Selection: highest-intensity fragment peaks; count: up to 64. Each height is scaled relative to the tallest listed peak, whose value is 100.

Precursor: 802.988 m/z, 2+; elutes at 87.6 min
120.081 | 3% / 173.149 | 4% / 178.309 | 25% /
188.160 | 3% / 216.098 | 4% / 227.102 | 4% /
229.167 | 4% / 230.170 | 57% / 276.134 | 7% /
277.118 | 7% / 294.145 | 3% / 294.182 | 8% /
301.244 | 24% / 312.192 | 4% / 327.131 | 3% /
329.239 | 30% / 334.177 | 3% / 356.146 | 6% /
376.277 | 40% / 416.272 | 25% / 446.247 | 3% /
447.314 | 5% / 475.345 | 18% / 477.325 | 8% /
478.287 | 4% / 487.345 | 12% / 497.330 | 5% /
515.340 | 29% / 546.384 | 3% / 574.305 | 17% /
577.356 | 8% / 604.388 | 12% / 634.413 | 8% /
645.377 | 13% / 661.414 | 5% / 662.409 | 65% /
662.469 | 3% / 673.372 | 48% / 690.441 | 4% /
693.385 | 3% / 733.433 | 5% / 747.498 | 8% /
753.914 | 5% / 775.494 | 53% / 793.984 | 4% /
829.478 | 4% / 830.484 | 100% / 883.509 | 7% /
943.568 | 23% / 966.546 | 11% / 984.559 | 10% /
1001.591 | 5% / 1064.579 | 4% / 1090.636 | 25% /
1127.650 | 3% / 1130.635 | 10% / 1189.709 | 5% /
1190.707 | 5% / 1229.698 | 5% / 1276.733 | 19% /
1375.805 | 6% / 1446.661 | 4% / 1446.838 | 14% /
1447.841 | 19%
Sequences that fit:
1) [TMT6plex]-VSVFLPEEVK[TMT6plex] (near certain)
Chemical formula: C70[13C]8H127N13[15N]2O20
Share of listed intensity explained: 68%
Bond coverage: 9 of 9
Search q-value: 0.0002
Measured neutral mass: 1603.961 Da
Explained peaks: {"imm F": 120.081, "int(PE)": 227.102, "cleaved tag": 230.170, "a1": 301.244, "b1": 329.239, "int(SVF)": 334.177, "int(PEE)": 356.146, "y1": 376.277, "b2": 416.272, "y2": 475.345, "a3": 487.345, "b3-H2O": 497.330, "b3": 515.340, "y3": 604.388, "a4": 634.413, "b4": 662.409, "y4": 733.433, "a5": 747.498, "b5": 775.494, "parent-H2O²⁺": 793.984, "y5": 830.484, "y6": 943.568, "b7": 1001.591, "y7": 1090.636, "b8": 1130.635, "y8": 1189.709, "y8 M+1": 1190.707, "b9": 1229.698, "y9": 1276.733}

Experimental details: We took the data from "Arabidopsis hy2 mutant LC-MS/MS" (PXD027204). The sample material stems from Arabidopsis thaliana. Sample conditions: strain: Col-4; material: seedlings; genotype: wild type; medium: half-strength Murashige and Skoog, 1% sucrose, agar; fraction: 5. The peptides come from proteins digested with trypsin. The peptide ions were fragmented by HCD; the mass spectrometer was Orbitrap Fusion Lumos.